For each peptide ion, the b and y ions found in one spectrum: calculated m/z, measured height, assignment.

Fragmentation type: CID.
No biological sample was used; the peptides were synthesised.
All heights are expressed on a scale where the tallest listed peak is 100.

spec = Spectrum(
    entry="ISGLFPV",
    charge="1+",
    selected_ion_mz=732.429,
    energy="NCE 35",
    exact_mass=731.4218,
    mzs=[215.1390, 258.1448, 362.2074, 371.2289, 518.2973, 615.3501, 619.3450],
    intensities=[3, 2, 12, 2, 100, 9, 1],
    ion=["y2", "b3", "y3", "b4", "b5", "b6", "y6"]
)

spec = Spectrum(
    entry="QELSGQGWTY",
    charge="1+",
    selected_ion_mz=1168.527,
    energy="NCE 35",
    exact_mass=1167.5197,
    mzs=[371.1925, 458.2245, 469.2082, 515.2460, 526.2296, 643.3046, 654.2882, 700.3260, 711.3097, 798.3417, 886.4053, 911.4258, 987.4531, 1040.4684],
    intensities=[6, 2, 4, 12, 4, 29, 14, 14, 39, 59, 100, 75, 100, 2],
    ion=["b3", "b4", "y3", "b5", "y4", "b6", "y5", "b7", "y6", "y7", "b8", "y8", "b9", "y9"]
)

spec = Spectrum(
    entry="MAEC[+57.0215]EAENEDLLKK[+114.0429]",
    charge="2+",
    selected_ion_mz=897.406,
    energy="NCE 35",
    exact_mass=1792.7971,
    mzs=[261.1557, 332.1275, 389.2507, 492.1581, 502.3347, 587.3091, 615.4188, 621.2007, 651.8304, 692.2379, 730.4457, 731.8458, 767.3316, 796.3671, 821.2804, 831.8856, 859.4883, 935.3234, 973.5313, 1064.3660, 1102.5739, 1173.6110, 1179.3928, 1292.4769, 1302.6536, 1405.5610, 1462.6842, 1533.6560, 1591.7268],
    intensities=[26, 13, 100, 11, 57, 2, 61, 18, 1, 24, 71, 53, 1, 46, 33, 29, 44, 13, 92, 26, 72, 91, 36, 34, 36, 64, 23, 22, 4],
    ion=["y1", "b3", "y2", "b4", "y3", "y9^2+", "y4", "b5", "y10^2+", "b6", "y5", "y11^2+", "b13^2+", "y12^2+", "b7", "y13^2+", "y6", "b8", "y7", "b9", "y8", "y9", "b10", "b11", "y10", "b12", "y11", "b13", "y12"]
)

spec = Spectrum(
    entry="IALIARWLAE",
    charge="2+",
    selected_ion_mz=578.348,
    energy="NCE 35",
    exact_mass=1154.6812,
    mzs=[185.1284, 219.0975, 298.2125, 332.1816, 411.2966, 412.7607, 429.7452, 469.3027, 482.3337, 486.2873, 504.8213, 518.2609, 521.8058, 638.4348, 674.3621, 745.3992, 824.5141, 858.4832, 937.5982, 971.5673, 1008.6353, 1042.6044],
    intensities=[6, 32, 15, 2, 12, 3, 2, 20, 10, 22, 55, 14, 6, 14, 12, 41, 13, 21, 100, 16, 38, 2],
    ion=["b2", "y2", "b3", "y3", "b4", "b7^2+", "y7^2+", "b8^2+", "b5", "y8^2+", "b9^2+", "y4", "y9^2+", "b6", "y5", "y6", "b7", "y7", "b8", "y8", "b9", "y9"]
)

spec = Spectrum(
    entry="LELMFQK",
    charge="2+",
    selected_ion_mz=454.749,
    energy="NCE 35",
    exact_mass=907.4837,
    mzs=[147.1128, 243.1339, 275.1714, 333.6858, 356.2180, 422.2398, 487.2585, 553.2803, 634.3269, 666.3643, 762.3855, 795.4069],
    intensities=[2, 61, 1, 1, 11, 13, 4, 23, 2, 100, 5, 10],
    ion=["y1", "b2", "y2", "y5^2+", "b3", "y3", "b4", "y4", "b5", "y5", "b6", "y6"]
)

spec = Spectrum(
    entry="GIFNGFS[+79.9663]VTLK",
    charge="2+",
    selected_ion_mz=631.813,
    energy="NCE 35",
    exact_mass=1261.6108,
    mzs=[260.1969, 314.1593, 318.1812, 361.2445, 387.6935, 416.2042, 432.2242, 460.3130, 473.2257, 489.2456, 546.7599, 603.3019, 774.3798, 803.3124, 831.4012, 902.3808, 945.4442, 1003.4285, 1092.5126, 1116.5126],
    intensities=[8, 1, 9, 26, 4, 1, 9, 9, 5, 9, 100, 46, 9, 2, 27, 3, 27, 4, 14, 4],
    ion=["y2", "y5^2+", "b3", "y3", "y6^2+", "y7^2+", "b4", "y4", "y8^2+", "b5", "y9^2+", "y10^2+", "y6", "b7", "y7", "b8", "y8", "b9", "y9", "b10"]
)

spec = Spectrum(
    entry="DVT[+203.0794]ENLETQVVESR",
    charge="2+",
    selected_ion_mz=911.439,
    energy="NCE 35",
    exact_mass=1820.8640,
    mzs=[262.1510, 391.1936, 474.2433, 490.2620, 519.2297, 587.8068, 589.3304, 652.3281, 717.3890, 804.3916, 818.4366, 875.3993, 947.4792, 1004.4418, 1060.5634, 1174.6062, 1233.5481, 1303.6488, 1431.6849],
    intensities=[17, 100, 2, 44, 3, 2, 35, 9, 16, 4, 37, 10, 48, 2, 13, 21, 1, 3, 2],
    ion=["y2", "y3", "y8^2+", "y4", "b3", "y10^2+", "y5", "y11^2+", "y6", "y12^2+", "y7", "b6", "y8", "b7", "y9", "y10", "b9", "y11", "b11"]
)

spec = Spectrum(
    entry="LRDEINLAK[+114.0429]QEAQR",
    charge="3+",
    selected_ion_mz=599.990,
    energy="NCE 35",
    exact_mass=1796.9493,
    mzs=[175.1190, 270.1924, 303.1775, 314.1767, 316.1616, 371.1981, 374.2146, 385.2194, 427.7402, 437.2305, 463.2587, 472.7491, 503.2572, 514.2620, 529.2911, 584.3276, 586.3126, 627.3461, 631.3158, 642.8546, 648.3569, 707.3759, 712.8782, 741.3890, 748.3968, 764.8893, 812.4261, 842.9399, 854.4730, 873.4537, 925.5101, 944.4908, 1057.5748, 1167.6481],
    intensities=[8, 3, 11, 8, 5, 17, 35, 15, 15, 35, 8, 17, 53, 27, 21, 39, 8, 30, 100, 11, 11, 11, 14, 48, 17, 5, 50, 20, 42, 47, 61, 26, 2, 3],
    ion=["y1", "b2", "y2", "b5^2+", "y5^2+", "b6^2+", "y3", "b3", "b7^2+", "y6^2+", "b8^2+", "y7^2+", "y4", "b4", "y8^2+", "b9^2+", "y9^2+", "b5", "y5", "y10^2+", "b10^2+", "y11^2+", "b11^2+", "b6", "b12^2+", "y12^2+", "b13^2+", "y13^2+", "b7", "y6", "b8", "y7", "y8", "b9"]
)

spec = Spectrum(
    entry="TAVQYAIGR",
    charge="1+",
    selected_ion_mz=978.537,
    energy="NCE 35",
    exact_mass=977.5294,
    mzs=[345.2245, 400.2191, 416.2616, 563.2824, 579.3250, 634.3195, 707.3835, 747.4036, 804.4250, 806.4519, 877.4890],
    intensities=[32, 15, 29, 37, 66, 100, 30, 57, 10, 28, 44],
    ion=["y3", "b4", "y4", "b5", "y5", "b6", "y6", "b7", "b8", "y7", "y8"]
)

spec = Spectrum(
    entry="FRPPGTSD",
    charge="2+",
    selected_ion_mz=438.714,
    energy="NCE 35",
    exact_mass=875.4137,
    mzs=[134.0448, 221.0768, 304.1768, 322.1245, 328.6794, 365.1799, 372.1954, 401.2296, 476.1987, 555.3038, 573.2515, 656.3515, 729.3526, 743.3835],
    intensities=[5, 22, 75, 2, 1, 1, 42, 3, 2, 11, 100, 32, 2, 15],
    ion=["y1", "y2", "b2", "y3", "b6^2+", "y7^2+", "b7^2+", "b3", "y5", "b5", "y6", "b6", "y7", "b7"]
)

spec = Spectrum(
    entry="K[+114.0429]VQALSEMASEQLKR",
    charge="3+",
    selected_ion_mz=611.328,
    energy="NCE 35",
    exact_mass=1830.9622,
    mzs=[175.1190, 303.2139, 327.7003, 337.2032, 342.2136, 371.2163, 380.7192, 416.2980, 435.7376, 470.2722, 481.7580, 536.7764, 541.3093, 544.3566, 546.2793, 580.2924, 589.7953, 646.3373, 654.3933, 673.3992, 681.8559, 708.8430, 741.4254, 745.8852, 760.4312, 795.4194, 829.4326, 831.4683, 870.4680, 962.5088, 1001.5084, 1072.5455, 1091.5514, 1178.5834],
    intensities=[1, 2, 1, 1, 16, 2, 6, 9, 4, 11, 13, 2, 6, 10, 5, 3, 27, 18, 7, 8, 47, 4, 2, 100, 18, 23, 2, 11, 6, 5, 2, 1, 1, 2],
    ion=["y1", "y2", "b5^2+", "y5^2+", "b2", "b6^2+", "y6^2+", "y3", "b7^2+", "b3", "y8^2+", "b9^2+", "b4", "y4", "y9^2+", "b10^2+", "y10^2+", "y11^2+", "b5", "y5", "y12^2+", "b12^2+", "b6", "y13^2+", "y6", "y14^2+", "b14^2+", "y7", "b7", "y8", "b8", "b9", "y9", "y10"]
)

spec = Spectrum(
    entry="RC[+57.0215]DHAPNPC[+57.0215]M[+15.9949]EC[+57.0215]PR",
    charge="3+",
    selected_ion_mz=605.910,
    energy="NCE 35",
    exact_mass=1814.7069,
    mzs=[175.1190, 272.1717, 285.1161, 317.1390, 320.6346, 369.1610, 426.1825, 432.1660, 434.6591, 474.7089, 483.1855, 540.2070, 554.7242, 561.2449, 569.2249, 588.7334, 624.2520, 628.2419, 640.2620, 692.7632, 708.2803, 750.2949, 772.7785, 821.3049, 830.3102, 851.3577, 868.3110, 948.4105, 965.3638, 1079.4067, 1176.4595],
    intensities=[1, 5, 10, 2, 8, 5, 30, 15, 4, 4, 92, 10, 11, 12, 30, 100, 15, 4, 88, 7, 12, 2, 5, 2, 1, 36, 5, 3, 40, 4, 6],
    ion=["y1", "y2", "b4^2+", "b2", "b5^2+", "b6^2+", "b7^2+", "b3", "y6^2+", "b8^2+", "y7^2+", "y8^2+", "b9^2+", "y4", "b4", "y9^2+", "y10^2+", "b10^2+", "b5", "b11^2+", "y5", "y12^2+", "b12^2+", "b13^2+", "y13^2+", "b7", "y6", "b8", "y7", "y8", "y9"]
)

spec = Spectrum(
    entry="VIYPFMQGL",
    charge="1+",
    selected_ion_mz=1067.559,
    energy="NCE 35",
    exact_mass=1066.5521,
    mzs=[376.2231, 448.2224, 620.3442, 692.3436, 751.3848, 855.4069, 879.4433, 936.4648],
    intensities=[4, 3, 3, 100, 23, 61, 36, 18],
    ion=["b3", "y4", "b5", "y6", "b6", "y7", "b7", "b8"]
)

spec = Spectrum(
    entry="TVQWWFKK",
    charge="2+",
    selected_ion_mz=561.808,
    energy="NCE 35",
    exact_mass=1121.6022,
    mzs=[201.1234, 275.2078, 329.1819, 397.7210, 422.2762, 461.7503, 488.7556, 511.2845, 515.2612, 608.3555, 701.3406, 794.4348, 848.4090, 922.4934, 976.5040],
    intensities=[23, 9, 15, 5, 19, 92, 6, 25, 15, 32, 8, 72, 9, 100, 11],
    ion=["b2", "y2", "b3", "y5^2+", "y3", "y6^2+", "b7^2+", "y7^2+", "b4", "y4", "b5", "y5", "b6", "y6", "b7"]
)